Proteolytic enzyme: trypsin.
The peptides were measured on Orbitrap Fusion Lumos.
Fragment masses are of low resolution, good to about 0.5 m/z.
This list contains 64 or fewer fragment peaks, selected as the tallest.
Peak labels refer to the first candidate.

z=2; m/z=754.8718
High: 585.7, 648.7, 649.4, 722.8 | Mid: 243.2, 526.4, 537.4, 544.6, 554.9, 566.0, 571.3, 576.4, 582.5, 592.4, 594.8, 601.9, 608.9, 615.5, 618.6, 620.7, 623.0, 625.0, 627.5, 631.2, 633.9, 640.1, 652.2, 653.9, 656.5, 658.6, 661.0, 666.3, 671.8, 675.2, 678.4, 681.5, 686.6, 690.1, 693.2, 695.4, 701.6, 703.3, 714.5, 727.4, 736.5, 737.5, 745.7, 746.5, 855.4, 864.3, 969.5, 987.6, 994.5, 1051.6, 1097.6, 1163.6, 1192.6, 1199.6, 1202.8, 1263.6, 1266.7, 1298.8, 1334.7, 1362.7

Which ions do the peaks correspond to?
ion	m/z
y9	994.5
y10	1051.6
y10^2+	526.4
y12	1266.7
y12^2+	633.9
b2	243.2
b7	703.3
b11	1192.6
b12	1263.6
b13	1362.7
y12-H2O^2+	625.0
a13	1334.7

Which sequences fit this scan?
LENTGSTM(+15.99)RGEAVK [very high]

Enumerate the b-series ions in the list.
b2, b7, b11, b12 and b13.

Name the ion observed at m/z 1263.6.
mz=1263.6; ion=b12; description=the first 12 residues (LENTGSTMRGEA), charge 1+

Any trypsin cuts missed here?
1 missed: after R9.

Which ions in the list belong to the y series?
y9, y10 and y12.